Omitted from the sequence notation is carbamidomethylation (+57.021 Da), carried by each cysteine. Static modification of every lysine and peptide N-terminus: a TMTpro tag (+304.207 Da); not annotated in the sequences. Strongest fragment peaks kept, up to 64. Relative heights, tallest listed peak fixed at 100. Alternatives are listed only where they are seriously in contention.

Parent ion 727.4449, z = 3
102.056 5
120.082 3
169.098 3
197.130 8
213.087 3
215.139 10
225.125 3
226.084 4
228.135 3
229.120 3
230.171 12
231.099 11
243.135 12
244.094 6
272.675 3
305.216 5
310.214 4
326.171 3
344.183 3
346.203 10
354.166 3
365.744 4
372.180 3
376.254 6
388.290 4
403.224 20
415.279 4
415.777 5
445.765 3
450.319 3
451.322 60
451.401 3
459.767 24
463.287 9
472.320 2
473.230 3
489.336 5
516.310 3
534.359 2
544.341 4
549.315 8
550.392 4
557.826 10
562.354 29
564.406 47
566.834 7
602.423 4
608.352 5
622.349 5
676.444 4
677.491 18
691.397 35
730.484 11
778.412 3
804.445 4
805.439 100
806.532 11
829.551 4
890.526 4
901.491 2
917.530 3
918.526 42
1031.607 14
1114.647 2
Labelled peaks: 805.439: b5, 451.322: y1, 564.406: y2, 918.526: b6, 691.397: b4, 562.354: b3, 677.491: y3, 1031.607: b7, 243.135: internal EI, 806.532: y4, 231.099: internal TE, 215.139: internal LT, 463.287: b2, 197.130: internal LT-H2O, 376.254: b1, 244.094: internal EN, 102.056: immonium E, 305.216: cleaved tag, 890.526: a6, 226.084: internal EN-H2O, 544.341: b3-H2O, 344.183: internal LTE, 213.087: internal TE-H2O, 228.135: internal NL, 326.171: internal LTE-H2O, 372.180: internal EIE, 354.166: internal EIE-H2O, 225.125: internal EI-H2O, 229.120: internal VE, 901.491: b6-NH3, 1114.647: b8-H2O, 534.359: a3
Match: ASVENLLTEIEILK
Confidence: 99%
Elemental formula: C86[13C]14H172N18[15N]4O30
Precursor mass error: +7.7 ppm
Intensity explained: 71%
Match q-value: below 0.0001
Taxon: Mus musculus

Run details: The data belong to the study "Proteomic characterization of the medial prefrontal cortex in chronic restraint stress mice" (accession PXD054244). Species of origin: Mus musculus. Protease used: trypsin. MS/MS acquired on Orbitrap Fusion Lumos.